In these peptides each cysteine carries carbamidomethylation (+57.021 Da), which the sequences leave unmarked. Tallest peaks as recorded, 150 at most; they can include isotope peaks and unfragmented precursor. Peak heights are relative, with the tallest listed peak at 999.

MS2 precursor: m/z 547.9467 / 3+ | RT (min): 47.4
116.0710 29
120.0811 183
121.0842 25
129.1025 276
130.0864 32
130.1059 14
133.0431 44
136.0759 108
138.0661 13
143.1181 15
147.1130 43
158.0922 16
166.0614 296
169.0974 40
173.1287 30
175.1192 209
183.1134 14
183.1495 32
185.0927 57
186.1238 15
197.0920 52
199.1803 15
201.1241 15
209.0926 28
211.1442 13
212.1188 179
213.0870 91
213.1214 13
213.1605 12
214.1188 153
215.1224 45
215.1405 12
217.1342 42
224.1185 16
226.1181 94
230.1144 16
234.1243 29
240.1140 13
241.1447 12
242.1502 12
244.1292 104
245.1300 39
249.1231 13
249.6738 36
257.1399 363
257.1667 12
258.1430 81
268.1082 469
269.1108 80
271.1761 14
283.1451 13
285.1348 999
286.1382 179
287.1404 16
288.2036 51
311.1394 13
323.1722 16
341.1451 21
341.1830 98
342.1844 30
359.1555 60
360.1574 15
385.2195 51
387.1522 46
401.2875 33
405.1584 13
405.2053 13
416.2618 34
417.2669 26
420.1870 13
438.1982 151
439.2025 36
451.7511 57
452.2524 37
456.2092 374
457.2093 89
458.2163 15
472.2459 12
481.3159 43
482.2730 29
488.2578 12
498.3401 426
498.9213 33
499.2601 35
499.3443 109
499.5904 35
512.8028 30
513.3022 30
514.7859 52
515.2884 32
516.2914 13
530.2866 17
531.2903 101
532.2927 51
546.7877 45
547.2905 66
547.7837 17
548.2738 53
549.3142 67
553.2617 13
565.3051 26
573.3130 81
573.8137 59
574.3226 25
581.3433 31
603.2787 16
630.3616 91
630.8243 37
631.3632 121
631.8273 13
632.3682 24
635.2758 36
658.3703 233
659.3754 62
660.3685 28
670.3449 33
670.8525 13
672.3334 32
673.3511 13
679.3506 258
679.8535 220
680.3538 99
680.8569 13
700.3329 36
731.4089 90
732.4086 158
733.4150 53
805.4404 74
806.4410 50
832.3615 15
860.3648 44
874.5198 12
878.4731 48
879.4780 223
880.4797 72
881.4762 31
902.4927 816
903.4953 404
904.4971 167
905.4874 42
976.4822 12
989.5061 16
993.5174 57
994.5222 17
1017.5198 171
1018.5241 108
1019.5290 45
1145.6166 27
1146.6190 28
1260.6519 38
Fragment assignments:
  120.0811 Imm-F
  121.0842 Imm-F M+1
  133.0431 Imm-C(cam)
  158.0922 y1-NH3
  175.1192 y1
  183.1495 internal-PI-CO
  185.0927 internal-PD-CO
  211.1442 internal-PI
  213.0870 internal-PD
  217.1342 internal-PF-CO
  244.1292 internal-DK
  245.1300 internal-PF
  249.6738 y4^2
  257.1399 a2
  258.1430 a2 M+1
  271.1761 y2-NH3
  285.1348 b2
  286.1382 b2 M+1
  287.1404 b2 M+2
  288.2036 y2
  341.1830 internal-PDK
  342.1844 internal-PDK M+1
  359.1555 internal-DKD
  360.1574 internal-DPF
  401.2875 y3
  405.1584 internal-PFC
  451.7511 y7^2
  452.2524 y7^2 M+1
  456.2092 internal-PDKD
  457.2093 internal-PDKD M+1
  458.2163 internal-PDKD M+2
  481.3159 y4-NH3
  498.3401 y4
  498.9213 y12^3
  499.2601 y12^3 M+1
  499.3443 y4 M+1
  499.5904 y12^3 M+2
  553.2617 internal-PDKDP
  573.3130 y9^2
  573.8137 y9^2 M+1
  630.8243 y10^2
  658.3703 y5
  659.3754 y5 M+1
  670.3449 y11-H2O^2
  670.8525 y11-H2O^2 M+1
  679.3506 y11^2
  679.8535 y11^2 M+1
  680.3538 y11^2 M+2
  680.8569 y11^2 M+3
  700.3329 internal-PDKDPF
  805.4404 y6
  806.4410 y6 M+1
  902.4927 y7
  903.4953 y7 M+1
  904.4971 y7 M+2
  1017.5198 y8
  1018.5241 y8 M+1
  1019.5290 y8 M+2
  1145.6166 y9
  1146.6190 y9 M+1
  1260.6519 y10
Hits:
  FHPDKDPFCPILR: 99%
Elemental formula: C76H112N20O19S
Precursor error: +3.0 ppm
Source protein: P2X purinoceptor 3 (P2RX3, P56373)
Residues: 205-217
Likely also present: RVEPVCSGLQAQILHCYR (4+), giving b3 385.2195, b4 482.2730, b5 581.3433, y4 635.2758, y7 989.5061

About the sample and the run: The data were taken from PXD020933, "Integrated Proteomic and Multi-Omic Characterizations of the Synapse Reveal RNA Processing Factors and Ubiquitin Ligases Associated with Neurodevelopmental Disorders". The study's record names Homo sapiens and Mus musculus. The sample: strain: hiPSC-derived induced neurons; material: induced neurons; time: 3 weeks; extract: postsynaptic density fraction. Protease used: trypsin. Mass spectrometer Q Exactive, fragmentation HCD.